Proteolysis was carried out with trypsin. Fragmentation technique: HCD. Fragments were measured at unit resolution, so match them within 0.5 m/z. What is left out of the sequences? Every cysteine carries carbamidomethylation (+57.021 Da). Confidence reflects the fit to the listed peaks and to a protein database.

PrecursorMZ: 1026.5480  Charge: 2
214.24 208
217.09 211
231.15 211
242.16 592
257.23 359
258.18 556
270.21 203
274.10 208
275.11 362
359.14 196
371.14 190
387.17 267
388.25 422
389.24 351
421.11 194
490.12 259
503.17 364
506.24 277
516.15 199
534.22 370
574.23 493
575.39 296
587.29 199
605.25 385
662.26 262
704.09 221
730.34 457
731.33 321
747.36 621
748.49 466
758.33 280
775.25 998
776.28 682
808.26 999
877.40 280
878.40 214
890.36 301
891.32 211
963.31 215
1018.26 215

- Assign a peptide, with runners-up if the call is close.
  KIFSEGLPATMFGVADIQK (confident)

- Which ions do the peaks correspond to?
  y2+ at 275.11; y3+ at 388.25; y4+ at 503.17; y5+ at 574.23; y7+ at 730.34; y8+ at 877.40; b2+ at 242.16; b5+ at 605.25; b6+ at 662.26; b5-H2O+ at 587.29; b7-NH3+ at 758.33; a2+ at 214.24; a7+ at 747.36; b3-H2O+ or y3-NH3+ at 371.14; b7+ or b15++ at 775.25